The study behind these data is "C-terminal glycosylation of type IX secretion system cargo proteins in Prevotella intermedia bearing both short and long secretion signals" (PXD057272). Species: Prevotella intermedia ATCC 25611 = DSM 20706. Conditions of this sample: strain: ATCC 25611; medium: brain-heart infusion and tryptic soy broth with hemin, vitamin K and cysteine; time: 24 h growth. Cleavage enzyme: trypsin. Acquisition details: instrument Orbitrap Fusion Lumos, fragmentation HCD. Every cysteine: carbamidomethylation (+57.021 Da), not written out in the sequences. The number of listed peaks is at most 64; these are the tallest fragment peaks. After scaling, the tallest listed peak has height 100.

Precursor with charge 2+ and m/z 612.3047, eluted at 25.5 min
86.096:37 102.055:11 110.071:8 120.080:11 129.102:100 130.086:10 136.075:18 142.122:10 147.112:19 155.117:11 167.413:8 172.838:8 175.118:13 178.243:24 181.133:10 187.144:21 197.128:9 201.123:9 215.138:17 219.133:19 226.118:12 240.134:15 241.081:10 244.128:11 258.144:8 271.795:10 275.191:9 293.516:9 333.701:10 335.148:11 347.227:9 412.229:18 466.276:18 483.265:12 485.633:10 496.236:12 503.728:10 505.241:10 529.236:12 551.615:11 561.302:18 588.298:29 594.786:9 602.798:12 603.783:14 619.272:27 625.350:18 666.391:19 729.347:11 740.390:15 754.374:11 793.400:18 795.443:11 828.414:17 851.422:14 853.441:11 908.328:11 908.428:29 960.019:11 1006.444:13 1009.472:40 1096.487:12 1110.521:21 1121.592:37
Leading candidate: ITTDFYAHQK - 0.99
Modifications: none; Formula: C56H82N14O17; Theoretical neutral mass: 1222.5982 Da; Intensity explained: 41%; Bonds covered: 7 of 9; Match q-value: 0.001; Neutral mass: 1222.595 Da
Fragment ions: 147.112: y1; 412.229: y3; 483.265: y4; 793.400: y6; 908.428: y7; 1009.472: y8; 505.241: y8²⁺; 1110.521: y9; 215.138: b2; 129.102: y1-H2O; 130.086: y1-NH3; 258.144: y2-NH3; 496.236: y8-H2O²⁺; 197.128: b2-H2O; 187.144: a2; 86.096: Imm-L/I; 110.071: Imm-H; 120.080: Imm-F; 136.075: Imm-Y